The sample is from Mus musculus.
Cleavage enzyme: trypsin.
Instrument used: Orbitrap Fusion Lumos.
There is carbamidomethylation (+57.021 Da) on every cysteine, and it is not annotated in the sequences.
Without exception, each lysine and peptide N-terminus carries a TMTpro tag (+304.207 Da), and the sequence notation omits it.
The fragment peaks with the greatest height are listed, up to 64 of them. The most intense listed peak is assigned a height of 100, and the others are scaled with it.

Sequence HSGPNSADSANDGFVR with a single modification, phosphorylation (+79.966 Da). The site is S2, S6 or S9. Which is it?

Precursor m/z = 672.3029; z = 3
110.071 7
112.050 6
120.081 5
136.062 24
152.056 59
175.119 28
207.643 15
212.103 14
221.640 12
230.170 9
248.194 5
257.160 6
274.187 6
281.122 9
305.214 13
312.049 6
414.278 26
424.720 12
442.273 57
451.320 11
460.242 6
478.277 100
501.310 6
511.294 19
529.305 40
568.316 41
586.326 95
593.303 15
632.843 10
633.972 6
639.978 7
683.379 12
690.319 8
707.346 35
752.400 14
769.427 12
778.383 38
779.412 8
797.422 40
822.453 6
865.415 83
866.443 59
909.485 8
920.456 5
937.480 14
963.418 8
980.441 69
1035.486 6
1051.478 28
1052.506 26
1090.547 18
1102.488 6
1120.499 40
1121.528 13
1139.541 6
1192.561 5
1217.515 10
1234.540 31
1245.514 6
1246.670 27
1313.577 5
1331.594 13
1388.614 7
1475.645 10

The site turns out to be S6: HSGPNS[Phospho]ADSANDGFVR. On the basis of y8 at 865.415, y9 at 980.441 and y10 at 1051.478, the site that fits is S6, not S9. b2 at 529.305, b3 at 586.326 and b5 at 797.422 can be explained by S6 but not by S2.

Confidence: 99%
Fragment assignments: Imm-H 110.07 | Imm-F 120.08 | y1 175.12 | PN internal 212.10 | b1 2+ 221.64 | y2-NH3 257.16 | y2 274.19 | tag ion 305.21 | a1 414.28 | b1 442.27 | y4 478.28 | a2 501.31 | b2-H2O 511.29 | b2 529.31 | b3-H2O 568.32 | b3 586.33 | y5 593.30 | b4 683.38 | y6-NH3 690.32 | y6 707.35 | a5 769.43 | y7 778.38 | b5-H2O 779.41 | b5 797.42 | y8 865.42 | b6-H3PO4 866.44 | b7-H3PO4 937.48 | y9-NH3 963.42 | y9 980.44 | y10 1051.48 | b8-H3PO4 1052.51 | y11-H3PO4 1120.50 | b9-H3PO4 1139.54 | y12-H3PO4 1234.54 | y13-H3PO4 1331.59 | y14-H3PO4 1388.61 | y15-H3PO4 1475.65